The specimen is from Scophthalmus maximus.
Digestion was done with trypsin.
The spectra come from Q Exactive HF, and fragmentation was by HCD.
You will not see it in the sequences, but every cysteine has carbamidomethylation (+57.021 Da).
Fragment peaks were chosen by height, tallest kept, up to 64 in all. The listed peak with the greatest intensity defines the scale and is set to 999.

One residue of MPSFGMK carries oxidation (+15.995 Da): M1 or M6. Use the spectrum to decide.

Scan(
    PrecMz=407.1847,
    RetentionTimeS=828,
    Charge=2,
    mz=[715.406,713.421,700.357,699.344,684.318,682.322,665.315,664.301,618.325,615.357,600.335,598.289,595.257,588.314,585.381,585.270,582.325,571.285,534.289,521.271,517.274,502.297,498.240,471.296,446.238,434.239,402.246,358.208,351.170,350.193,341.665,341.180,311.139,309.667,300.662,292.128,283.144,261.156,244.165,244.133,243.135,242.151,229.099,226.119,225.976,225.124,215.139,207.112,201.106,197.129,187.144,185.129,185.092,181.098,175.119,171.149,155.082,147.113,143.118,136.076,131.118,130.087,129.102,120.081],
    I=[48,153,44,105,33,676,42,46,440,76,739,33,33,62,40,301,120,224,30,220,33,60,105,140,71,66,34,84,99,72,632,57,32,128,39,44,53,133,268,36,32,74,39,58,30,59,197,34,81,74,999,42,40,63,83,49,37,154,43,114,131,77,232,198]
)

The evidence from y6^2+ at 341.665, y5 at 585.270 and y6 at 682.322 fits M6 and not M1. The modified residue is M6: MPSFGM(ox)K.

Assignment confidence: firm
Identified fragments:
  120.08 Imm-F
  129.10 y1-H2O
  130.09 y1-NH3
  147.11 y1
  201.11 a2
  229.10 b2
  292.13 internal-SFG
  309.67 y6-CH4SO^2+
  341.67 y6^2+
  351.17 y3
  434.24 y4-CH4SO
  498.24 y4
  521.27 y5-CH4SO
  585.27 y5
  618.33 y6-CH4SO
  682.32 y6